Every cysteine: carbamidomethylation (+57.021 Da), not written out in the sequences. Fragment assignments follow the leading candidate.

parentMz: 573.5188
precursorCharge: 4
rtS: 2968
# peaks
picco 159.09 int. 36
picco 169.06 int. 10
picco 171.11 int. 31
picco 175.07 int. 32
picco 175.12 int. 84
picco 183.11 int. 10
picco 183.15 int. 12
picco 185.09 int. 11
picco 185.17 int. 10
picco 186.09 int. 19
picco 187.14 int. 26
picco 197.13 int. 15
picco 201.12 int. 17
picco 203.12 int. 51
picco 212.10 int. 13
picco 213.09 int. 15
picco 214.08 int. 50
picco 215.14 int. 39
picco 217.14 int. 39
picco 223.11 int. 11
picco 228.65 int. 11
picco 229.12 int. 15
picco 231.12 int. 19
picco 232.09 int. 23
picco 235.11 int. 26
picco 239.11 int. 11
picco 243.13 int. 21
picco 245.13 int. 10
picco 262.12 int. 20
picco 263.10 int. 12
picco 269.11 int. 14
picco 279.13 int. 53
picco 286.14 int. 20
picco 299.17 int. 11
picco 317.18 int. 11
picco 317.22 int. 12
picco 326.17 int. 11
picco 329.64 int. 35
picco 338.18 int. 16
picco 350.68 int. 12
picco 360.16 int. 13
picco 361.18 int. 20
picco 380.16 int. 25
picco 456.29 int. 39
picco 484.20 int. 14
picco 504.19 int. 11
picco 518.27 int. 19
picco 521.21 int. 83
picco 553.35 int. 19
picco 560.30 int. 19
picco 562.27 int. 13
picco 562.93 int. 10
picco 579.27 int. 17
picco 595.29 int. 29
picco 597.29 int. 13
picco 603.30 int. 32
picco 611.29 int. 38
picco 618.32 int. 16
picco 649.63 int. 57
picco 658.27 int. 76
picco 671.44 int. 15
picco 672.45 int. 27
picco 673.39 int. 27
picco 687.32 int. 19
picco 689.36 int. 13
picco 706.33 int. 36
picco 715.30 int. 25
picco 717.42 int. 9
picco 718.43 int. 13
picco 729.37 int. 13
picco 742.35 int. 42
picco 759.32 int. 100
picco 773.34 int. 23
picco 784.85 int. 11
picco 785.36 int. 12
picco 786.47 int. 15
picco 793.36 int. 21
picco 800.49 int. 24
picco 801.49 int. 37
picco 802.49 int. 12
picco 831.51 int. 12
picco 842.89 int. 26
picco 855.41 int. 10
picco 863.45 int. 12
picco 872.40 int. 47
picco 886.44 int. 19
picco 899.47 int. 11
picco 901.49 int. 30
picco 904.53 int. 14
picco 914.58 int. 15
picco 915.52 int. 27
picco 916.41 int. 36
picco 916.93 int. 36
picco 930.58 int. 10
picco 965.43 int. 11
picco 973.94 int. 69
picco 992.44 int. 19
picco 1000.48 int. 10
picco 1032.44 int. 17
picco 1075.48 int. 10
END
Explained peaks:
  175.12 y1
  361.18 y3
  521.21 y4
  658.27 y5
  329.64 y5^2
  759.32 y6
  380.16 y6^2
  872.40 y7
  1032.44 y8
  715.30 y11^2
  793.36 y12^2
  842.89 y13^2
  562.27 y13^3
  611.29 y14^3
  973.94 y15^2
  649.63 y15^3
  687.32 y16^3
  175.07 b2
  232.09 b3
  706.33 b7
  504.19 y4-NH3
  784.85 y12-NH3^2
  965.43 y15-NH3^2
  214.08 b3-H2O
  992.44 b17-H2O^2
  171.11 internal GL
  187.14 internal IT-CO
  197.13 internal IT-H2O
  201.12 internal LD-CO
  212.10 internal PN
  215.14 internal IT
  229.12 internal LD
  235.11 internal DF-CO
  239.11 internal TH
  263.10 internal DF
  286.14 internal GLD
  518.27 internal DFVR
  159.09 Imm-W
Proposed peptides:
1. SSGLDFVRPNWCITHCADR (99%)
Mods: only the fixed ones; Monoisotopic mass: 2290.0372 Da; Bonds covered: 14 of 18; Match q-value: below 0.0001; Measured neutral mass: 2290.046 Da; Order not shown by the fragments: P9-W11, A17-D18

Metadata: Apparently 1 µg total protein injected on a Q Exactive with a 12 cm column at room temperature; acetic acid may have been used in extraction. Protein digestion was performed with trypsin. Fragmented by HCD.